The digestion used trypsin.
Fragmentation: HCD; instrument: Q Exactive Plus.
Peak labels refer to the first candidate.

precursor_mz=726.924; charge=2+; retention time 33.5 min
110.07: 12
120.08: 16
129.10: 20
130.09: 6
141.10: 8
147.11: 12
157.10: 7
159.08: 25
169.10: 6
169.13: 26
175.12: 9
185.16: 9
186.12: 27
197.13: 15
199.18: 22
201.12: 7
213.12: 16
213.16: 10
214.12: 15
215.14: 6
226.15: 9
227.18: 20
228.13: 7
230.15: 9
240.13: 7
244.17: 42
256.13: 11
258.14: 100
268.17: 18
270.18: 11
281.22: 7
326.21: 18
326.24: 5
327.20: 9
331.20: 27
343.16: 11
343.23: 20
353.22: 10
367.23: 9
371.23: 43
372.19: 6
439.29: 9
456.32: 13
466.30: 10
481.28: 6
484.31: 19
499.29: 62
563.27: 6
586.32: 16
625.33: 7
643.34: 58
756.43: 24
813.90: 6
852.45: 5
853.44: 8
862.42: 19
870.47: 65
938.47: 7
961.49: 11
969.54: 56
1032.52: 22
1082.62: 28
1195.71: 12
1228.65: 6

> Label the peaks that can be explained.
- y1-H2O, 129.10
- y1-NH3, 130.09
- int. PA-CO, 141.10
- y1, 147.11
- int. GV, 157.10
- b2, 159.08
- int. PA, 169.10
- int. VL-CO, 185.16
- int. VN-CO, 186.12
- int. VL, 213.16
- int. VN, 214.12
- y2-H2O, 226.15
- int. NL, 228.13
- a3, 230.15
- b3-H2O, 240.13
- y2, 244.17
- int. SPA, 256.13
- b3, 258.14
- int. GVL, 270.18
- int. VLL, 326.24
- int. LVN, 327.20
- y3, 331.20
- int. SPAS, 343.16
- a4, 343.23
- b4-H2O, 353.22
- b4, 371.23
- int. NLGS, 372.19
- a5, 456.32
- b5-H2O, 466.30
- y5-H2O, 481.28
- b5, 484.31
- y5, 499.29
- y6, 586.32
- y7-H2O, 625.33
- y7, 643.34
- y8, 756.43
- y9-H2O, 852.45
- y9-NH3, 853.44
- y9, 870.47
- y10, 969.54
- y11, 1082.62
- y12, 1195.71

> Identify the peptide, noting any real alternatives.
  TGVLLVNLGSPASPK [0.99]
Another precursor seems to contribute: LLPVAVGELGEETK (2+), giving b2 227.18, y5 563.27, y8 862.42, y9 961.49, y10 1032.52, y12 1228.65